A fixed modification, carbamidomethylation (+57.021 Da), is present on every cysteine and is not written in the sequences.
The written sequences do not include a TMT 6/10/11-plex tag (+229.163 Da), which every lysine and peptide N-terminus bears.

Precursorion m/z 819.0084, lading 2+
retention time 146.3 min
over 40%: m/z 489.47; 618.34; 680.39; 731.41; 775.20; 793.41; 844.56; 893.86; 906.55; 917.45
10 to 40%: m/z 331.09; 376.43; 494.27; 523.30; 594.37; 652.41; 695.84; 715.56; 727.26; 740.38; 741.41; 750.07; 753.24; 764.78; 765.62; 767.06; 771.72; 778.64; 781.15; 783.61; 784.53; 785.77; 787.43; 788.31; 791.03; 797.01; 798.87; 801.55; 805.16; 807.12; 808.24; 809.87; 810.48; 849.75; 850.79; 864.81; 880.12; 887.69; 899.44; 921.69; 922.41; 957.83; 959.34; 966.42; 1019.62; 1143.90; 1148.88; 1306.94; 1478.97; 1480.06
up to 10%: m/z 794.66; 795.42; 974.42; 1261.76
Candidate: TYWIIIELK (99%)
Modifications: only the fixed ones
Elemental formula: C75[13C]8H131N13[15N]2O18
Precursor error: +1.0 ppm
Explained intensity: 41%
Backbone bonds with an ion: 8 of 8
Source protein: Epithelial cell adhesion molecule (EPCAM, P16422)
Measured neutral mass: 1636.002 Da
Order not shown by the fragments: none
Ions assigned:
* 376.43 = y1
* 489.47 = y2
* 618.34 = y3
* 731.41 = y4
* 844.56 = y5
* 957.83 = y6
* 1143.90 = y7
* 1306.94 = y8
* 331.09 = b1
* 494.27 = b2
* 680.39 = b3
* 793.41 = b4
* 906.55 = b5
* 1019.62 = b6
* 1148.88 = b7
* 1261.76 = b8
* 652.41 = a3
* 809.87 = prec-H2O²⁺

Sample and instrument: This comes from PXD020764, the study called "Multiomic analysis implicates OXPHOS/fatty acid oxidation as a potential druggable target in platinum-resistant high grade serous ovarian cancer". The biological material was derived from Homo sapiens. The sample: material: cells; health: high grade serous ovarian cancer; extract: acetyl-lysine peptide enrichment (acetylome); multiplexed conditions: cell line pairs (platinum-sensitive and resistant), carboplatin 8 h, 24 h or vehicle, plus bridge channel. The protein sample was treated with trypsin for digestion. Run on Orbitrap Fusion, fragmented with CID. Fragment m/z values are accurate only to about 0.5.